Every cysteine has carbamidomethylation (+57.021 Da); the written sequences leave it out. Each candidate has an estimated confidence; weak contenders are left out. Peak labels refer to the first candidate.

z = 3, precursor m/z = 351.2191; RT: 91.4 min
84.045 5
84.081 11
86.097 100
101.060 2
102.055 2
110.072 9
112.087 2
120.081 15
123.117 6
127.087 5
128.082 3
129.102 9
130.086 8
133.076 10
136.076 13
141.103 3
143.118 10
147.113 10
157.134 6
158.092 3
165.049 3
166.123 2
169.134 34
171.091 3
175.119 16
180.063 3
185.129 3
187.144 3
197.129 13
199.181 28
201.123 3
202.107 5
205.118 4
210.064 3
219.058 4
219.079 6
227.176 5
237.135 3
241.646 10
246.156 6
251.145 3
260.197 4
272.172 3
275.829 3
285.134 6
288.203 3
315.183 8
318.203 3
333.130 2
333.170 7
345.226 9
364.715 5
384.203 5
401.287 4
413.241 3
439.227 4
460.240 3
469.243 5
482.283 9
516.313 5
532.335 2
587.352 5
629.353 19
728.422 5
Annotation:
86.097 → immonium L/I
169.134 → internal PV-CO
199.181 → a2
629.353 → y5
175.119 → y1
120.081 → immonium F
197.129 → internal PV
241.646 → y4++
482.283 → y4
110.072 → immonium H
345.226 → y3
315.183 → y5++
246.156 → y2
285.134 → internal FH
227.176 → b2
728.422 → y6
384.203 → internal VFH
364.715 → y6++
275.829 → y7+++
158.092 → y1-NH3
413.241 → y7++
237.135 → internal HV
112.087 → immonium R-NH3
Ranking:
  LIPVFHVAR [99%]
PTMs: none | Share of listed intensity explained: 62% | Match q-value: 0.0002 | Protein's organism: Caenorhabditis elegans | Measured neutral mass: 1050.635 Da

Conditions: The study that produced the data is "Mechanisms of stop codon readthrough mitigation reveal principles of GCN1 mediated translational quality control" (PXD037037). Species listed for the study: Caenorhabditis elegans and Homo sapiens. Protease for the digest: trypsin. Recorded with HCD fragmentation (instrument: Q Exactive HF).